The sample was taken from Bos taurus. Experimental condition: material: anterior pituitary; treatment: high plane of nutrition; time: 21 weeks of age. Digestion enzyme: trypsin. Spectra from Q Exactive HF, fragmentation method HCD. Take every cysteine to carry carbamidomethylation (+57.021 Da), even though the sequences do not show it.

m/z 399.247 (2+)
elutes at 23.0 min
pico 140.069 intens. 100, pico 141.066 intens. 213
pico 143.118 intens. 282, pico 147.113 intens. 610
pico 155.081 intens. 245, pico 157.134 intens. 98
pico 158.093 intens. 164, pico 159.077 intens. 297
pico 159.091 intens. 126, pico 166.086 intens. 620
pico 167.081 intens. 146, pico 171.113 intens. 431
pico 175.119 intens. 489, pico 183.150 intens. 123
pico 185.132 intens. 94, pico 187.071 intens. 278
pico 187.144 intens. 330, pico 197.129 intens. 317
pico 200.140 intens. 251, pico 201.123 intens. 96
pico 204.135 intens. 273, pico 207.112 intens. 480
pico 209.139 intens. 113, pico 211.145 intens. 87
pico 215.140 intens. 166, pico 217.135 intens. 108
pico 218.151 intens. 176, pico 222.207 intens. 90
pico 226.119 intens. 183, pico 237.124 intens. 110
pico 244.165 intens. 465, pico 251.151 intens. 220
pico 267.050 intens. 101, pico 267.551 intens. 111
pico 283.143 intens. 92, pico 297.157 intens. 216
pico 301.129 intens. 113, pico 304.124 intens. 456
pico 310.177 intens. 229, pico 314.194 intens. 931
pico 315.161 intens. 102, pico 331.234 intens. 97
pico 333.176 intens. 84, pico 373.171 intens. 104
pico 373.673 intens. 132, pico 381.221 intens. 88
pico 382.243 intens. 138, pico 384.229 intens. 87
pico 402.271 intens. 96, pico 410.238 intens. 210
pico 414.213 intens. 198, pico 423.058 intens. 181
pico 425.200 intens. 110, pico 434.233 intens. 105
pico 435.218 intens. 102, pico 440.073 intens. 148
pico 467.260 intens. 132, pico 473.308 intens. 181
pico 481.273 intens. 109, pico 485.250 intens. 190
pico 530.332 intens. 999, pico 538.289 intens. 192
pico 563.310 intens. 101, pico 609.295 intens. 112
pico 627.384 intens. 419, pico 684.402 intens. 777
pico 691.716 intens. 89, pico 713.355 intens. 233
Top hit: LGPGAALAK 99%
Modifications: none
Monoisotopic mass: 796.4807 Da
Share of listed intensity explained: 40%
Bond coverage: 8 of 8
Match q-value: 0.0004
Species: Bos taurus
Neutral mass: 796.479 Da
Stretches of unproven order: none
Annotated peaks: {"143.12": "a2", "147.11": "y1", "171.11": "b2", "200.14": "y2-H2O", "201.12": "y2-NH3", "218.15": "y2", "226.12": "int(PGA)", "297.16": "int(PGAA)", "314.19": "y7(2+)", "331.23": "y3", "402.27": "y4", "410.24": "int(PGAAL)", "467.26": "b6", "473.31": "y5", "481.27": "int(PGAALA)", "530.33": "y6", "627.38": "y7", "684.40": "y8"}